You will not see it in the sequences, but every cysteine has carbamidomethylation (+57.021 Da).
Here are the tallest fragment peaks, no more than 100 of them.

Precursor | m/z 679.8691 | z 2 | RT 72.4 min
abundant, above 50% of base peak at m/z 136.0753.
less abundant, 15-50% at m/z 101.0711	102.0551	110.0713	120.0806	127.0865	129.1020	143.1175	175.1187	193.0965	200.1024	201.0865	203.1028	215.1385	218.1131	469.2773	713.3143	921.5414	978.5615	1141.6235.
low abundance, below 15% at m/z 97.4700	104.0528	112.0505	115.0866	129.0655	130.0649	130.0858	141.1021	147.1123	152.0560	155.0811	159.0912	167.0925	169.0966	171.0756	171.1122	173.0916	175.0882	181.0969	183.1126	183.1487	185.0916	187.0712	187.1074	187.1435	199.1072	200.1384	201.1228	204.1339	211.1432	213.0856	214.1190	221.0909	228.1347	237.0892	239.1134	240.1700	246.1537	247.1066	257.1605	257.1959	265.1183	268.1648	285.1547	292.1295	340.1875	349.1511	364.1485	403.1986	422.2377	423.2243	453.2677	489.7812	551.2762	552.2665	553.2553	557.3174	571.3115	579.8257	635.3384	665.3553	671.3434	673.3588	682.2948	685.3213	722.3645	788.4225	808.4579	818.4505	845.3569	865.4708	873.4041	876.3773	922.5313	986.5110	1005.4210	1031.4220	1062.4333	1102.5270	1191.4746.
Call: KKPDPLEIGYQA (confidence 99%)
PTMs: none | Formula: C62H99N15O19 | Calculated monoisotopic mass: 1357.7242 Da | Precursor mass error: -0.4 ppm | Protein match: Protein bassoon (Bsn, O88737) | Position in protein: 2770-2781 | Species: Mus musculus | Peptide ends: one end was not made by the enzyme
Ions assigned: 101.0711: immonium Q; 102.0551: immonium E; 136.0753: immonium Y; 200.1024: y2-18; 201.0865: y2-17; 218.1131: y2; 240.1700: b2-17; 257.1959: b2; 340.1875: internal PLE; 349.1511: internal GYQ; 364.1485: y3-17; 423.2243: internal PDPL; 453.2677: internal PLEI; 469.2773: b4; 489.7812: b9^2; 551.2762: y5; 552.2665: internal PDPLE; 571.3115: b10^2; 635.3384: b11^2; 671.3434: precursor-17^2; 808.4579: b7; 921.5414: b8; 978.5615: b9; 1102.5270: y10; 1141.6235: b10

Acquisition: Source species: Mus musculus. Recorded for this sample: genotype: wild type. Digestion protease: trypsin. Spectra from Q Exactive Plus, fragmentation method HCD.